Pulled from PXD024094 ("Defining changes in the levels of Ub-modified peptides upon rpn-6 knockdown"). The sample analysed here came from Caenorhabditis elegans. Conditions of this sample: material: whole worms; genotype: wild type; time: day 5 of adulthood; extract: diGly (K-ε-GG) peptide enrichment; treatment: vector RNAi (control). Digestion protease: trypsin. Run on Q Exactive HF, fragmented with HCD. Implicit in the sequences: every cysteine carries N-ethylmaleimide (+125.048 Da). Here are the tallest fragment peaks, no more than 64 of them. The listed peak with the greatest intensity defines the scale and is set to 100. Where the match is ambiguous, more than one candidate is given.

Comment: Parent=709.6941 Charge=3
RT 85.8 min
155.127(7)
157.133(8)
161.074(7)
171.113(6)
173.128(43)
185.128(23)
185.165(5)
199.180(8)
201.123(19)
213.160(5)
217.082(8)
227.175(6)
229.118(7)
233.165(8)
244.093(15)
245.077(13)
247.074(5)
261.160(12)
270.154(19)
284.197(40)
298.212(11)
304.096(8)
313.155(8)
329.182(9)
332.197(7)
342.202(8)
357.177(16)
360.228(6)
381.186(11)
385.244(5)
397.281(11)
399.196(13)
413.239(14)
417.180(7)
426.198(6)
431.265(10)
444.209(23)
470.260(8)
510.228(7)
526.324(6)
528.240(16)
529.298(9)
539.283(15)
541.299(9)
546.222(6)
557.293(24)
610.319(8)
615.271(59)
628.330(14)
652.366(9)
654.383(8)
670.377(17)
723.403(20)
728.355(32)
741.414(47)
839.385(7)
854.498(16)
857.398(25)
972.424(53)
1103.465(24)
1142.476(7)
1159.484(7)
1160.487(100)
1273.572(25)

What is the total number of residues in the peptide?
19 residues.

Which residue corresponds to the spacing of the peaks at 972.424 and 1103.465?
Observed difference: 131.041. Matching residue: methionine (M). Residue mass: 131.040.

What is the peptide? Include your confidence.
1) SLQDIIAILGMDELSEEDK(+8) - 99%

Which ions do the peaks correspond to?
  155.13 y1
  157.13 int. IA-CO
  171.11 int. LG
  173.13 a2
  185.13 int. IA
  199.18 int. II-CO
  201.12 b2
  217.08 int. SE
  227.18 int. II
  229.12 int. DI
  244.09 int. QD
  245.08 int. DE
  247.07 int. MD
  270.15 y2
  284.20 int. ILG
  298.21 int. IIA
  304.10 int. GMD
  329.18 b3
  342.20 int. DII
  357.18 int. LQD
  381.19 y3-H2O
  399.20 y3
  413.24 int. DIIA
  417.18 int. LGMD
  426.20 b4-H2O
  444.21 b4
  470.26 int. LQDI
  510.23 y4-H2O
  528.24 y4
  529.30 a5
  539.28 b5-H2O
  557.29 b5
  615.27 y5
  652.37 b6-H2O
  670.38 b6
  723.40 b7-H2O
  728.36 y6
  741.41 b7
  839.39 y7-H2O
  854.50 b8
  857.40 y7
  972.42 y8
  1103.47 y9
  1142.48 y10-H2O
  1160.49 y10
  1273.57 y11

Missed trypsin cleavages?
Count: 0.

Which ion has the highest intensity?
That's y10 at m/z 1160.487, in other words the last 10 residues (GMDELSEEDK), charge 1+.

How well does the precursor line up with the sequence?
The error is +2.8 ppm relative to the theoretical m/z of 709.6921.

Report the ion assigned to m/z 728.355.
Identity of m/z 728.355: y6 - the last 6 residues (LSEEDK), charge 1+.